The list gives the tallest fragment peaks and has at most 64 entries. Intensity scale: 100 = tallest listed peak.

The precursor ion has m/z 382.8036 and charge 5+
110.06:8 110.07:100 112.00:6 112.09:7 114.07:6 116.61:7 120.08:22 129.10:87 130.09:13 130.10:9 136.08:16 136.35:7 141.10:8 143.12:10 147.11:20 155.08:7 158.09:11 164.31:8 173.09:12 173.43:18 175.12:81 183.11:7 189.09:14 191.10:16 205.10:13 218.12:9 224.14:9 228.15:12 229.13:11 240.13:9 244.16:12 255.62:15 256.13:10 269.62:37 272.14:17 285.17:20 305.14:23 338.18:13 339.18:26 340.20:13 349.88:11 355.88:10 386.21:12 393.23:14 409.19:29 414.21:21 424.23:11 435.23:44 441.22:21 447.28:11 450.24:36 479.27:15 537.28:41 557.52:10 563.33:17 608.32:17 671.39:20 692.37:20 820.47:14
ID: IGAREPEEAHKEKPYR
Confidence: very likely, 90%
Mods: none
Elemental formula: C83H132N26O26
Calculated monoisotopic mass: 1908.9806 Da
Error: +0.5 ppm
Neutral mass: 1908.982 Da
Stretches of unproven order: I1-A9
Annotation: Imm-H 110.07, Imm-R-NH3 112.09, Imm-Y 136.08, a2 143.12, y1-NH3 158.09, y1 175.12, y3++ 218.12, b3-H2O 224.14, int GAR 285.17, y2 338.18, int GARE 414.21, y3 435.23, y7++ 479.27, y4 563.33, y5 692.37, y6 820.47

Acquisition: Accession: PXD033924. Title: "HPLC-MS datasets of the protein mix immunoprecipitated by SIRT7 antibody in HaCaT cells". Material from Homo sapiens was analysed. Conditions of this sample: strain: HaCaT; material: keratinocyte cell lysate; medium: DMEM with 10% fetal bovine serum. Peptides were generated by digestion with trypsin. Spectra from Orbitrap Fusion, fragmentation method HCD.